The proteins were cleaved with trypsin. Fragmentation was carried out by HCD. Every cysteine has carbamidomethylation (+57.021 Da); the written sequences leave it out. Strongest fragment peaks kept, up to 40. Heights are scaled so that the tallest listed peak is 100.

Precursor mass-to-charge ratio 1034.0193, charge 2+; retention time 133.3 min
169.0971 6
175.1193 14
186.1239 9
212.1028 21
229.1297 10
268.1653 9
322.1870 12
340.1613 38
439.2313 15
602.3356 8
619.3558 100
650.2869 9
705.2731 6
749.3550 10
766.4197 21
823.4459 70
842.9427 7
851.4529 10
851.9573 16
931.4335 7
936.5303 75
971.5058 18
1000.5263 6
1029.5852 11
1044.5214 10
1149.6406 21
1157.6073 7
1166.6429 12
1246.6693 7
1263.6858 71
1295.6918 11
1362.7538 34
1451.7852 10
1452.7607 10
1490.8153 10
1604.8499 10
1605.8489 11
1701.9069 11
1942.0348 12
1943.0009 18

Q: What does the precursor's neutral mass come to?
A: 2066.024 Da, from (m/z − 1.00728) × 2.

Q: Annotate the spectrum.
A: 175.1193 is y1; 212.1028 is internal PN; 322.1870 is y2; 340.1613 is internal PNQ; 439.2313 is internal PNQV; 602.3356 is y5-17; 619.3558 is y5; 766.4197 is y6; 823.4459 is y7; 842.9427 is y15-17^2+; 851.4529 is y15^2+; 851.9573 is y15^2+ isotope; 936.5303 is y8; 1149.6406 is y10; 1263.6858 is y11; 1362.7538 is y12; 1490.8153 is y13; 1604.8499 is y14; 1605.8489 is y14 isotope; 1701.9069 is y15

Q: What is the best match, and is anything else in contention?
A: SDYPNQVNNVLGFPSIFR
Probability correct: 0.99

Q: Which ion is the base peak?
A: m/z 619.3558 corresponds to y5, i.e. the last 5 residues (PSIFR), charge 1+.

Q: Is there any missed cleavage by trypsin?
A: No site was missed.

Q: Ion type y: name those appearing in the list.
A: y1, y2, y5, y6, y7, y8, y10, y11, y12, y13, y14 and y15.